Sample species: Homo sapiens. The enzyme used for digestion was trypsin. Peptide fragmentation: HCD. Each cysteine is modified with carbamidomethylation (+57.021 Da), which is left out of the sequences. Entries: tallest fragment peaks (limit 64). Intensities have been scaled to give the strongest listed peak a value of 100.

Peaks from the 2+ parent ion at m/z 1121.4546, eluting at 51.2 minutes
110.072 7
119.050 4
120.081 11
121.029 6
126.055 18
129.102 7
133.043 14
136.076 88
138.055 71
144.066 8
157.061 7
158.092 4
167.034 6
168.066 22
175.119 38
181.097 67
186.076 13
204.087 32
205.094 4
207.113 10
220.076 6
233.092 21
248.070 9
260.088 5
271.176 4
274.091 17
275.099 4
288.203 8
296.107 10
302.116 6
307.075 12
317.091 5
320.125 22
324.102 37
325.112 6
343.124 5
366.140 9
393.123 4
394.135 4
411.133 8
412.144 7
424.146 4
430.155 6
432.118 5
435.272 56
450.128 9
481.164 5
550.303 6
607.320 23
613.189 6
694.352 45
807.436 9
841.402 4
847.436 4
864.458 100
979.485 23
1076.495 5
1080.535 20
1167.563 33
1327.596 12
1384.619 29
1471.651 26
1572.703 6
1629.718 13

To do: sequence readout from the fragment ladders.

The precursor's neutral mass is 2240.895 Da, given m/z 1121.4546 and charge 2+.

y series (read from the C-terminus; start 19.018, water plus a proton):
y1 175.119: +156.101 = R
y2 288.203: +113.084 = L/I
y3 435.272: +147.069 = F
y4 550.303: +115.031 = D
y5 607.320: +57.017 = G
y6 694.352: +87.032 = S
y7 807.436: +113.084 = L/I
y8 864.458: +57.022 = G
y9 979.485: +115.027 = D
y10 1080.535: +101.050 = T
y11 1167.563: +87.028 = S
y12 1327.596: +160.033 = C(+57.02)
y13 1384.619: +57.023 = G
y14 1471.651: +87.032 = S
y15 1572.703: +101.052 = T
y16 1629.718: +57.015 = G
Taking the last y ion from MH+ leaves 612.18 = unidentified residues

b fragments, read from the N-terminus, starting with one proton (1.007):
b2 324.102: +323.095 = a gap, perhaps C(+57.02) + Y
b3 411.133: +87.031 = S
b5 613.189: +202.056 = a gap, perhaps D + S

Together the steps give <323.095>S<202.056>GTSGCSTDGLSGDFLR, with each open stretch written as its mass. I and L are not distinguished.

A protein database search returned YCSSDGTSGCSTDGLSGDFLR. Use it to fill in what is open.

323.095 Da is YC[Carbamidomethyl], whose residues add up to 323.094.
202.056 Da is SD, whose residues add up to 202.059.
Calculated mass 2240.895 Da; observed 2240.895 Da.

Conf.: 99%
Matched peaks: y1 at 175.12, y2 at 288.20, y3 at 435.27, y4 at 550.30, y5 at 607.32, y6 at 694.35, y7 at 807.44, y8 at 864.46, y9 at 979.49, y10 at 1080.54, y11 at 1167.56, y12 at 1327.60, y13 at 1384.62, y14 at 1471.65, y15 at 1572.70, y16 at 1629.72, b2 at 324.10, b3 at 411.13, b5 at 613.19, y1-17 at 158.09, y2-17 at 271.18, y8-17 at 847.44, b3-18 at 393.12, a2 at 296.11, internal CS-28 at 220.08, internal CS at 248.07, internal SDG at 260.09, internal GDF at 320.13, internal CSSD at 450.13, imm. F at 120.08, imm. C(cam) at 133.04, imm. Y at 136.08